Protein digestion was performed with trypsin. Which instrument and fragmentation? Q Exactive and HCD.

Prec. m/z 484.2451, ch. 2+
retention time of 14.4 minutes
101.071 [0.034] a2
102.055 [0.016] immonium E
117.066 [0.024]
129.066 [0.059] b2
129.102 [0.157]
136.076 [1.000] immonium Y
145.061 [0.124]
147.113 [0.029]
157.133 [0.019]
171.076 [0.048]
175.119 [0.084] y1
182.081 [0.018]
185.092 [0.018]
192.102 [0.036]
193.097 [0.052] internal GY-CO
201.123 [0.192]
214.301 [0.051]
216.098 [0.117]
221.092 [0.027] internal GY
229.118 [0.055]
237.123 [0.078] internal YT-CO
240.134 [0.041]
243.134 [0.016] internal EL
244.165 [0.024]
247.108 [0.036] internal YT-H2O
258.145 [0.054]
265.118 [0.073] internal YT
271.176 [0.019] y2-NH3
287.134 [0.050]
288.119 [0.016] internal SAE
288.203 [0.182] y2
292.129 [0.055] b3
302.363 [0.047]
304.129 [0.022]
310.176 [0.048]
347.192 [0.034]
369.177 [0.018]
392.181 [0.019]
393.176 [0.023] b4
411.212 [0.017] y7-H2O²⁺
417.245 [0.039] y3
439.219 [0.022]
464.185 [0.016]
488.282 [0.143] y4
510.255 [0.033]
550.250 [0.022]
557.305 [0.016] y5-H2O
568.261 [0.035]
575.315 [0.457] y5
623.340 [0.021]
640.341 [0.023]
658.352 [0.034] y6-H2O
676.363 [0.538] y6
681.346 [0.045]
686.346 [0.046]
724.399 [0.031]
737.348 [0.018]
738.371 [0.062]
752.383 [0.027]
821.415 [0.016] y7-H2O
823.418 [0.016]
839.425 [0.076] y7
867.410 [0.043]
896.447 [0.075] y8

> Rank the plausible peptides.
AGYTSAELR (almost certain)
Likely co-fragmented peptide: VEDIYAEK [z=2] - y1 147.113, b2 229.118, y3 347.192, y4 510.255, y5 623.340, y6 738.371, y7 867.410